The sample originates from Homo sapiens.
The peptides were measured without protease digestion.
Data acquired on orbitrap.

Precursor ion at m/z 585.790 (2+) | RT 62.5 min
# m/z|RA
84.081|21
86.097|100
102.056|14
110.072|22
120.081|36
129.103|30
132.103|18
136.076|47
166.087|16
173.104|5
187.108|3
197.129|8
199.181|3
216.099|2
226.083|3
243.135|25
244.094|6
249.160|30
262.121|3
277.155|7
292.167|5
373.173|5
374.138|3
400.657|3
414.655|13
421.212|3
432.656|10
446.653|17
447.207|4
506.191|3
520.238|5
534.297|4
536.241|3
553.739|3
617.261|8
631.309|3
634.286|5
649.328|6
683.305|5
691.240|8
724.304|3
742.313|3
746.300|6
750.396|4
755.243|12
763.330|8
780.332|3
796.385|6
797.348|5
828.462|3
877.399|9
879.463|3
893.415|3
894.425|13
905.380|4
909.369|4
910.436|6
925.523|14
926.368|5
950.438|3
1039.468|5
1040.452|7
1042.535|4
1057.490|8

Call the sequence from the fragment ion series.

With a charge of 2+, the precursor at m/z 585.790 amounts to 1169.565 Da as a neutral molecule.

y series (read from the C-terminus; start 19.018, water plus a proton):
y1 132.103: +113.085 = L/I
y? 894.425: +762.322 = a gap (residues unknown)
y? 1057.490: +163.065 = Y
Interval from the last y ion to the full peptide (MH+): 113.08 = L/I

We read the b series from the N-terminus, starting from a proton (1.007):
b2 277.155: +276.148 = possibly L/I + Y (order not shown)
b4 534.297: +257.142 = possibly E + K, or R + T (order not shown)
b5 649.328: +115.031 = D
b6 796.385: +147.057 = F
b7 910.436: +114.051 = N
b8 1039.468: +129.032 = E
Subtract the last b ion from the whole peptide (MH+, less water): 113.09 = L/I

Partial sequence: LY<257.142>DFNEL. Read L as L or I.

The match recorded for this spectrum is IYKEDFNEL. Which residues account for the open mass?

KE weighs 257.138, for the gap of 257.142.
Calculated mass 1169.560 Da; observed 1169.565 Da.

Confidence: very strong, 99%
What each peak is:
m/z 132.10: y(1) +L
m/z 894.43: y(7)
m/z 1057.49: y(8) +Y
m/z 277.16: b(2) +IY
m/z 534.30: b(4) +KE
m/z 649.33: b(5) +D
m/z 796.39: b(6) +F
m/z 910.44: b(7) +N
m/z 1039.47: b(8) +E
m/z 520.24: b(8)++
m/z 243.14: y(2)-H2O
m/z 877.40: y(7)-NH3
m/z 1040.45: y(8)-NH3
m/z 631.31: b(5)-H2O
m/z 893.42: b(7)-NH3
m/z 447.21: b(7)-NH3++
m/z 249.16: a(2)
m/z 216.10: internal-NE-CO
m/z 226.08: internal-NE-H2O
m/z 244.09: internal-NE
m/z 262.12: internal-FN
m/z 292.17: internal-YK
m/z 373.17: internal-KED
m/z 421.21: internal-YKE
m/z 506.19: internal-EDFN
m/z 536.24: internal-YKED
m/z 84.08: immonium K-NH3
m/z 86.10: immonium L/I
m/z 102.06: immonium E
m/z 120.08: immonium F
m/z 136.08: immonium Y